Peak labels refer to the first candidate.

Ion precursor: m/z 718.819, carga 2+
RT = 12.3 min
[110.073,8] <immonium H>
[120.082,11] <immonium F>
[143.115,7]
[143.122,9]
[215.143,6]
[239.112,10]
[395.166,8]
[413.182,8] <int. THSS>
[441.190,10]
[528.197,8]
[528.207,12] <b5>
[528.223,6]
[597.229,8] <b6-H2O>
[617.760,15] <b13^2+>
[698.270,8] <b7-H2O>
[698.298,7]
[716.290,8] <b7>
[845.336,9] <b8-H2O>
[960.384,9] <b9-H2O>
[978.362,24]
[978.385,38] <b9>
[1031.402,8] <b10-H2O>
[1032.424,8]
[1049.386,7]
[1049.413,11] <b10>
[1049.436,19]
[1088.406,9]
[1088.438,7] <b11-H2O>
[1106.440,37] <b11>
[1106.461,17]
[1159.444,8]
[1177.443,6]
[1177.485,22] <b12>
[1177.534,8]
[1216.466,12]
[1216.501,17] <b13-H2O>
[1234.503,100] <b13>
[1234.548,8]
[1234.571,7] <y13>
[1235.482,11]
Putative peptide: SDTHSSTFDAGAGIA
Confidence: 99%
Modified residues: none | Intensity explained: 62% | Measured neutral mass: 1435.623 Da

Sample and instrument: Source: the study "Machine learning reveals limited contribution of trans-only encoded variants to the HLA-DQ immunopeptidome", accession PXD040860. The biological source of the sample is Homo sapiens. The sample: run type: fraction series; strain: IHW09090; material: HLA-homozygous B lymphoblastoid cells; medium: RPMI with 15% fetal bovine serum and sodium pyruvate; extract: HLA-DQ-bound peptides (SPVL3 antibody affinity eluate); fraction: RP-HPLC fraction 18. Data were acquired on peptides that had not been treated with a protease. Spectrometer: TripleTOF 5600.